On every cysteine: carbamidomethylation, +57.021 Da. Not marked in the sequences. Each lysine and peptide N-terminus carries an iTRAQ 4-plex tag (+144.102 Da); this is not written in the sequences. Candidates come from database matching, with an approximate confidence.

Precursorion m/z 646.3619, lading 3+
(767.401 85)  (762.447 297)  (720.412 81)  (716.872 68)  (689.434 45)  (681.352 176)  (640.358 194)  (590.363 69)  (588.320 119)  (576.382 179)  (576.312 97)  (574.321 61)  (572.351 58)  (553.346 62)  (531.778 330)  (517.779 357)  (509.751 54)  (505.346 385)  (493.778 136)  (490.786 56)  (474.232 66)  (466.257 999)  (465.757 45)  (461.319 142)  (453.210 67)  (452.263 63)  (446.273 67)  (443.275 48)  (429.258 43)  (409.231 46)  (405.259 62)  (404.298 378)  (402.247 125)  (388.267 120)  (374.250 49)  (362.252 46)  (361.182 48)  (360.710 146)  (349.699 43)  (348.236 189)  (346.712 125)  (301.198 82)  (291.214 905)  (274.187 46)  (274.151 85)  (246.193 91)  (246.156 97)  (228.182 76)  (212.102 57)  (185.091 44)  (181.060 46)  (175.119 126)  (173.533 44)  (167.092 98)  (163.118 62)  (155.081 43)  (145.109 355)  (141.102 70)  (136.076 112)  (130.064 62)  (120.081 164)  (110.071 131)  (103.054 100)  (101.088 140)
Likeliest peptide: ESSKPNMIDAATLK
Confidence: 0.99
Elemental formula: C75[13C]9H145N20[15N]3O26S
Calculated monoisotopic mass: 1936.0665 Da
Intensity explained: 57%
Source protein: Fibrinogen gamma chain (FGG, P02679)
Residues the ladder does not order: S3-K4, P5-N6, D9-A10
Fragment matches:
(767.401 85) [b12++]  (762.447 297) [y6+]  (720.412 81) [b4+]  (716.872 68) [b11++]  (689.434 45) [unknown]  (681.352 176) [b10++]  (640.358 194) [parent-H2O+++]  (590.363 69) [unknown]  (588.320 119) [b8++]  (576.382 179) [y4+]  (576.312 97) [unknown]  (574.321 61) [unknown]  (572.351 58) [unknown]  (553.346 62) [unknown]  (531.778 330) [b7++]  (517.779 357) [unknown]  (509.751 54) [unknown]  (505.346 385) [y3+]  (493.778 136) [unknown]  (490.786 56) [unknown]  (474.232 66) [unknown]  (466.257 999) [b6++]  (465.757 45) [unknown]  (461.319 142) [unknown]  (453.210 67) [unknown]  (452.263 63) [unknown]  (446.273 67) [unknown]  (443.275 48) [unknown]  (429.258 43) [unknown]  (409.231 46) [unknown]  (405.259 62) [unknown]  (404.298 378) [y2+]  (402.247 125) [unknown]  (388.267 120) [unknown]  (374.250 49) [unknown]  (362.252 46) [unknown]  (361.182 48) [b2+]  (360.710 146) [b4++]  (349.699 43) [unknown]  (348.236 189) [unknown]  (346.712 125) [unknown]  (301.198 82) [unknown]  (291.214 905) [y1+]  (274.187 46) [y1-NH3+]  (274.151 85) [b1+]  (246.193 91) [unknown]  (246.156 97) [a1+]  (228.182 76) [unknown]  (212.102 57) [int(PN)]  (185.091 44) [unknown]  (181.060 46) [unknown]  (175.119 126) [unknown]  (173.533 44) [unknown]  (167.092 98) [unknown]  (163.118 62) [unknown]  (155.081 43) [unknown]  (145.109 355) [cleaved tag]  (141.102 70) [unknown]  (136.076 112) [unknown]  (130.064 62) [unknown]  (120.081 164) [unknown]  (110.071 131) [unknown]  (103.054 100) [unknown]  (101.088 140) [unknown]

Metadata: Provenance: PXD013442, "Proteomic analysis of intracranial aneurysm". The sample originates from Homo sapiens. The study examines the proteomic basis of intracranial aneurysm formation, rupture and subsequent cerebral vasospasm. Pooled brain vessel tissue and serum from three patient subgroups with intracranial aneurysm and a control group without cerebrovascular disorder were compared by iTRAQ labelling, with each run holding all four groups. Experimental condition: material: brain vessel tissue; groups in itraq mix: control and three intracranial aneurysm subgroups (pooled). enzyme=trypsin. Spectra were acquired by HCD fragmentation; the instrument was LTQ Orbitrap.